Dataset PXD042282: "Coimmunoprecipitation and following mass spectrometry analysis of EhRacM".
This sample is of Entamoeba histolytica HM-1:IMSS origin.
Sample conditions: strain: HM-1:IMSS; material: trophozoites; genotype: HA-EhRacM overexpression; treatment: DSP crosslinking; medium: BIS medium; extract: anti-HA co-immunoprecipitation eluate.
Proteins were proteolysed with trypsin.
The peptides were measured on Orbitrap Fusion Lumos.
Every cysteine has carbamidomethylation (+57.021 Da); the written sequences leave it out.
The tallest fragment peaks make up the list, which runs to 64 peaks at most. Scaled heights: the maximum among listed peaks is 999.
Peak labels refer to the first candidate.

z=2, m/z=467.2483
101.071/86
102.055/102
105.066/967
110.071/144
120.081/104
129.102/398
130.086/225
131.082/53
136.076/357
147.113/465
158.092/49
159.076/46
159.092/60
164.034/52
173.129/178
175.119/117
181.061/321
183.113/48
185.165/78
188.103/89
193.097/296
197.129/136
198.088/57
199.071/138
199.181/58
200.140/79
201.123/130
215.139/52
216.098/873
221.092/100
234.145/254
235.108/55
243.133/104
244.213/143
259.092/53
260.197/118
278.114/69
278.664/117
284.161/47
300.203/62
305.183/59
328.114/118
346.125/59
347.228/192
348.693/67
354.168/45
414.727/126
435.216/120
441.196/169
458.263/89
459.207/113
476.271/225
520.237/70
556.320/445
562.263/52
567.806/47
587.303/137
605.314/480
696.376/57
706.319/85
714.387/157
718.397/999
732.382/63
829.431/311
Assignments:
101.07: Q immonium
102.06: E immonium
129.10: y1-H2O
130.09: y1-NH3
147.11: y1
173.13: int SI-CO
183.11: int SI-H2O
188.10: a2
198.09: b2-H2O
199.07: b2-NH3
201.12: int SI
215.14: int IE-CO
216.10: b2
243.13: int IE
259.09: int EE
260.20: y2
328.11: int EES-H2O
346.13: int EES
347.23: y3
414.73: y7-H2O++
441.20: b4-NH3
458.26: y4-H2O
459.21: int IEES
476.27: y4
587.30: y5-H2O
605.31: y5
718.40: y6
829.43: y7-NH3
Best match: SQIEESIK
Estimated confidence: 0.99
Modifications: none; Calculated monoisotopic mass: 932.4815 Da; Share of listed intensity explained: 55%; Measured neutral mass: 932.482 Da; Residues whose order the peaks leave open: S1-Q2